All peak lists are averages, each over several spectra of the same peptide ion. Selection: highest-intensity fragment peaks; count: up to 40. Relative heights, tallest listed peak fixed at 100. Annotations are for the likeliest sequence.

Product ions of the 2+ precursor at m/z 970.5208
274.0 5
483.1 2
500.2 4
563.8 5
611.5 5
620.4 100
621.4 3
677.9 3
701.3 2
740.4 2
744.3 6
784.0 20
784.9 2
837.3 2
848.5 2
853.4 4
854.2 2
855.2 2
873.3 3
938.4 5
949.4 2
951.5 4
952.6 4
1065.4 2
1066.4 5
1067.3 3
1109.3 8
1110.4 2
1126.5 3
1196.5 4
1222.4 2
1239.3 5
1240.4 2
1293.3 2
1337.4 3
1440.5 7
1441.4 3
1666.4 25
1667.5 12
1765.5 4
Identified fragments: 274.0 y2, 500.2 y4, 744.3 y6, 873.3 y7, 1126.5 y9, 563.8 y9++, 620.4 y10++, 677.9 y11++, 784.0 y13++, 848.5 y14++, 701.3 b6, 1196.5 b10, 1440.5 b12, 1666.4 b14, 483.1 y4-NH3, 855.2 y7-H2O, 1109.3 y9-NH3, 1222.4 y10-NH3, 1337.4 y11-NH3, 1110.4 y9-NH3 isotope, 1441.4 b12 isotope, 1667.5 b14 isotope
Match: MLEVLDIPREMLPEVR (99%)
Modifications: none | Formula: C85H146N22O25S2 | Calculated monoisotopic mass: 1939.0271 Da | Explained intensity: 79% | Protein match: Glycerol kinase (glpK, P0A6F3) | Residues: 204-219 | Residues whose order the peaks leave open: M1-L2, V4-L5, P8-R9, M11-L12, P13-E14, V15-R16

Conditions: The biological source of the sample is Escherichia coli. Spectra were acquired by CID fragmentation. Low-resolution MS/MS; allow 0.5 m/z on fragment masses.